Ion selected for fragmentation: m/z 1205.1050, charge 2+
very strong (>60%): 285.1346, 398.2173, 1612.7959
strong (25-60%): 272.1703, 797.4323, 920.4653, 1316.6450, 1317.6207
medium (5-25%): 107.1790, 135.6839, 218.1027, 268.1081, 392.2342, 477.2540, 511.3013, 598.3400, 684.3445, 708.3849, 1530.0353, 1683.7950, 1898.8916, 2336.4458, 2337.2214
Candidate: FHILSQAPAQPSPDMFQLEPR
Chance of being right: 0.90
Molecular formula: C109H165N29O31S | Share of listed intensity explained: 79% | Species: Homo sapiens | Precursor neutral mass: 2408.195 Da | Residues whose order the peaks leave open: F1-H2, P8-Q10, P11-D14, M15-E19, P20-R21
Explained peaks: y2 at 272.1703 | y7 at 920.4653 | y11 at 1316.6450 | y14 at 1612.7959 | y15 at 1683.7950 | y17 at 1898.8916 | b2 at 285.1346 | b3 at 398.2173 | b4 at 511.3013 | b5 at 598.3400 | b7 at 797.4323 | b6-18 at 708.3849

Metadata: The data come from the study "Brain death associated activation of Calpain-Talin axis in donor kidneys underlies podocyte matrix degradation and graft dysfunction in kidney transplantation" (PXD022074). Source organism: Homo sapiens. Experimental condition: run type: fraction series; material: kidney cortex biopsy, pooled; fraction: gel slice 07. The sample was digested using trypsin. Run on Q Exactive HF.